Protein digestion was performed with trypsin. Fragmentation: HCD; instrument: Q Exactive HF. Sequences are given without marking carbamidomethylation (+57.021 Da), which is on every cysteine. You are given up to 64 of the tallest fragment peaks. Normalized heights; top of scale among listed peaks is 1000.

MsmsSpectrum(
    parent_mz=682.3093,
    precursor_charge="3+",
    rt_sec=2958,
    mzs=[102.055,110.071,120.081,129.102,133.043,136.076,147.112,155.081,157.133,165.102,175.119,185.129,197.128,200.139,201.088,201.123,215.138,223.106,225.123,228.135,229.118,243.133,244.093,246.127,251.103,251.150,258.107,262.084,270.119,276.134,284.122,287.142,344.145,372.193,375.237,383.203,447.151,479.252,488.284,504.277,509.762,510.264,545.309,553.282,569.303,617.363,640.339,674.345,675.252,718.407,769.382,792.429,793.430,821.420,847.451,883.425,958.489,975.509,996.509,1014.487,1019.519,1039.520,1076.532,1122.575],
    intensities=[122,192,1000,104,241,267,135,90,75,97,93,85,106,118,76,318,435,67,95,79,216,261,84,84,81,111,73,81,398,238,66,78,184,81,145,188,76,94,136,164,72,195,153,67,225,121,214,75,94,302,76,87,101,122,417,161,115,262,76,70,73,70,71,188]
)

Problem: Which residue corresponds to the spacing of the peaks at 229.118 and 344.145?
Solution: The separation is 115.027, consistent with aspartate (D) at residue mass 115.027.

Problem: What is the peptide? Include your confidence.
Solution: VEDMAELTCLNEASVLHN
Conf.: 90%
Next best: none in contention

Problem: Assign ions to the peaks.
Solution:
270.119 → y2
201.123 → a2
133.043 → immonium C(cam)
569.303 → y5
229.118 → b2
640.339 → y6
110.071 → immonium H
383.203 → y3
344.145 → b3
883.425 → y8
102.055 → immonium E
447.151 → internal-EDMA
769.382 → y7
996.509 → y9

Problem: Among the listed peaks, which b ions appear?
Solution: b2 and b3.

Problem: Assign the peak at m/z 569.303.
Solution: The peak at m/z 569.303 is assigned to y5, which represents the last 5 residues (SVLHN), charge 1+.

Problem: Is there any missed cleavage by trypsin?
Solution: There are none.